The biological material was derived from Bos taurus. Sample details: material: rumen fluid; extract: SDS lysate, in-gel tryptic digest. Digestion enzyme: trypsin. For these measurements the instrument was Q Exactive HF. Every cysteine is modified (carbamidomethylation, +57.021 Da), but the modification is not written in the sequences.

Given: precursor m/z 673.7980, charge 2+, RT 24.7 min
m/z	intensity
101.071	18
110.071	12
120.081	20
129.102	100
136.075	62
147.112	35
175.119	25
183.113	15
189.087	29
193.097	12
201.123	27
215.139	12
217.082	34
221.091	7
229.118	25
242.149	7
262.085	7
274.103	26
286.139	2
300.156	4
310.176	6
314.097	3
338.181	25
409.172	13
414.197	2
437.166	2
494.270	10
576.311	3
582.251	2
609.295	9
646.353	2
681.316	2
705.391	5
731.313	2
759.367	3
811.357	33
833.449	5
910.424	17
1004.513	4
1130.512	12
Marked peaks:
136.075 → Imm-Y
175.119 → y1
189.087 → a2
193.097 → int(GY-CO)
217.082 → b2
221.091 → int(GY)
274.103 → b3
409.172 → a4
437.166 → b4
494.270 → y4
609.295 → y5
811.357 → y7
910.424 → y8
1130.512 → y10
Possible peptides:
  SEGYVSDDYVGR: secure
Modifications: none
Elemental formula: C57H83N15O23
Error: +2.1 ppm
From protein: Polymeric immunoglobulin receptor (PIGR, P81265)
Residues: 70-81
Species: Bos taurus
Observed mass: 1345.581 Da
Peptide ends: one end was not made by the enzyme
Order taken from the database: S1-E2, S6-D7, Y9-G11